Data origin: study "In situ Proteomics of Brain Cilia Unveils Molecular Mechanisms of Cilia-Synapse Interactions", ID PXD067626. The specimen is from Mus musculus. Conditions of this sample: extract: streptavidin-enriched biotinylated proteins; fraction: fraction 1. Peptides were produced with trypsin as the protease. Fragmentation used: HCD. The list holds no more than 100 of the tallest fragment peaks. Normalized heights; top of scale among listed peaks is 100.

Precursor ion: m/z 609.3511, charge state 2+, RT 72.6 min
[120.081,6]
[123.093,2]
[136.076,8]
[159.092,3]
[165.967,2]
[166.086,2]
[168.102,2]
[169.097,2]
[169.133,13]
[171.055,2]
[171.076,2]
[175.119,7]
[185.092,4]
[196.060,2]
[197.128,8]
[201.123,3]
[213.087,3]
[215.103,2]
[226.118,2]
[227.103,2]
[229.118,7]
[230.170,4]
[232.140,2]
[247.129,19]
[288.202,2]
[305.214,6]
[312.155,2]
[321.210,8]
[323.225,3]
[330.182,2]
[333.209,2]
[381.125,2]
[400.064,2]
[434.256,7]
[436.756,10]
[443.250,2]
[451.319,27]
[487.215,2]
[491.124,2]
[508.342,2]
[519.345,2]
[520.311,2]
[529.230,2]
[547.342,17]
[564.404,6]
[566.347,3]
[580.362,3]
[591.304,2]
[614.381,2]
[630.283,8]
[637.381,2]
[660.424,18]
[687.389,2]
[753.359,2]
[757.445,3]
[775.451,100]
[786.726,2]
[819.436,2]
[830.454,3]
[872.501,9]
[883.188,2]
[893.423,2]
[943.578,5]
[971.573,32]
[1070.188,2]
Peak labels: y2 +LD at 247.13; y4 +PV at 443.25; b1 +(+304.21)-E at 434.26; b2 +I at 547.34; b3 +I at 660.42; b4 +D at 775.45; b5 +P at 872.50; b6 +V at 971.57; y2-H2O at 229.12; b4-H2O at 757.45; a2 at 519.35; a6 at 943.58; internal-PV-CO at 169.13; internal-DP-CO at 185.09; internal-PV at 197.13; internal-DP at 213.09; internal-DPV at 312.16; cleaved tag at 305.21
Putative peptide: (+304.21)-EIIDPVLD - secure
Modified residues: a TMTpro tag on the N-terminus
Formula: C49[13C]7H93N9[15N]2O18
Error: +0.1 ppm
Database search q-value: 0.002
Source protein: Tubulin alpha-4A chain (Tuba4a, P68368)
Location: 113-120
Organism: Mus musculus
Cleavage: one end was not made by the enzyme
Residues the ladder does not order: L7-D8